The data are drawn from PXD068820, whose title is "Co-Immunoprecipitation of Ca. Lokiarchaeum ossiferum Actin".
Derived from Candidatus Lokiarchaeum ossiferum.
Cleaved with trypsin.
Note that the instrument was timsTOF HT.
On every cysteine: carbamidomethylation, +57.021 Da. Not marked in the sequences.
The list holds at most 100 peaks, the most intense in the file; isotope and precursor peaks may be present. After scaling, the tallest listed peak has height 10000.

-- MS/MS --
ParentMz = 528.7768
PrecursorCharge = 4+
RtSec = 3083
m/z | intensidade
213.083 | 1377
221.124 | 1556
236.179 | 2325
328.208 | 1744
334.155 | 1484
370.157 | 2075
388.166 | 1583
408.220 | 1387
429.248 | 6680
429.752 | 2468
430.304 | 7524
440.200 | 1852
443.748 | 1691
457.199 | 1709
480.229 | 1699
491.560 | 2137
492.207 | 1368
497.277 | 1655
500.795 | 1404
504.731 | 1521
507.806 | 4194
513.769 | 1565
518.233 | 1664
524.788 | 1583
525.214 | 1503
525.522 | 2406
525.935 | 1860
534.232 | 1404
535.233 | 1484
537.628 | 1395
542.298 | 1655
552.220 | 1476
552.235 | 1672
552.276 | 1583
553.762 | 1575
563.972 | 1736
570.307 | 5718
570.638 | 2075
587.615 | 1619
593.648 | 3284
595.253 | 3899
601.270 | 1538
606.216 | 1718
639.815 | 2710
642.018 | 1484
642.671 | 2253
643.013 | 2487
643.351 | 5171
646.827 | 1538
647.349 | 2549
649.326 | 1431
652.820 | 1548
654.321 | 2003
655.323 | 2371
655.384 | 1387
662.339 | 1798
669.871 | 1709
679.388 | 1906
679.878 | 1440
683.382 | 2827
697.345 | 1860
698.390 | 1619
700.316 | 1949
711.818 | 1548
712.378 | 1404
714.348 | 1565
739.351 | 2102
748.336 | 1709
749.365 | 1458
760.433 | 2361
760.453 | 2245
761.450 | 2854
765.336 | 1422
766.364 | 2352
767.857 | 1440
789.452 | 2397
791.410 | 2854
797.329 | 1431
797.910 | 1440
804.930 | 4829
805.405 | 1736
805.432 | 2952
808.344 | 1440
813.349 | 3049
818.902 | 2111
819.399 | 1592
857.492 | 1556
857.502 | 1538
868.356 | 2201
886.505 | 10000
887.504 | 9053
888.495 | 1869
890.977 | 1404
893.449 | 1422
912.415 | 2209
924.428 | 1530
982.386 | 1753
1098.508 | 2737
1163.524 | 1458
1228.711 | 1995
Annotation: 430.304 (y4); 789.452 (y7 +DML); 886.505 (y8 +P); 507.806 (y9(2+) +K); 804.930 (y14(2+)); 593.648 (y16(3+) +AV); 642.671 (y17(3+) +F); 334.155 (b2 +WF); 1098.508 (b9); 662.339 (b11(2+) +KP); 480.229 (b12(3+) +D); 669.871 (y12-H2O(2+)); 601.270 (b5-H2O); 683.382 (internal PDMLLL); 805.432 (y14(2+) M+1); 887.504 (y8 M+1)
Candidate sequences:
#1 WFAVDHENVKPDMLLLGK (prob. 90%)
Calculated monoisotopic mass: 2111.0874 Da
Error: -4.4 ppm
Share of listed intensity explained: 27%
Cleavages seen: 8 of 17
Protein match: ornithine aminotransferase (NEF87_004673, A0ABY6HXY3)
Organism: Candidatus Lokiarchaeum
Precursor neutral mass: 2111.078 Da
Residues the ladder does not order: A3-V4, D5-V9, M13-L14, L15-K18